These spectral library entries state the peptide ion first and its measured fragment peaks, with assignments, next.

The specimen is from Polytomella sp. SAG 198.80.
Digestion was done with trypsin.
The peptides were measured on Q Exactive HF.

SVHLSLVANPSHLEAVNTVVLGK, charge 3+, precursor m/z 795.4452
110.071[9] (imm. H),120.081[5],129.102[6] (y1-H2O),
147.112[5] (y1),173.128[13] (int. LS-CO),201.122[6] (int. LS),
204.134[11] (y2),223.154[7] (int. HL-CO),251.149[10] (int. HL),
296.196[13],306.154[13] (b3-H2O),317.217[20] (y3),
324.165[37] (b3),416.288[10] (y4),437.250[14] (b4),
506.268[10] (b5-H2O),517.293[5],524.280[11] (b5),
528.778[6],619.350[21] (b6-H2O),637.354[7] (b6),
640.367[8] (y12++),646.356[5],650.336[9],
685.358[13],695.314[7],708.366[10],
730.428[15] (y7),732.406[12] (y14++),734.894[13],
736.439[16] (b7),743.425[21],746.858[10],
778.413[53] (b15++),788.387[8],807.466[15] (b8),
828.452[24],833.426[17],843.910[32],
848.420[16],861.420[6],868.906[6],
874.480[5] (y17++),884.962[17] (b17++),889.449[12],
895.395[7],900.533[20] (y9),904.450[6],
917.454[14],919.466[22],921.500[28] (b9),
926.470[31] (b18-H2O++),931.466[11],946.444[19],
963.507[12],974.531[34] (y19++),993.459[9],
1017.524[19],1029.572[28] (y10),1030.572[44],
1048.528[18],1142.662[49] (y11),1175.620[100],
1463.806[39] (y14)
Assignment confidence: 0.99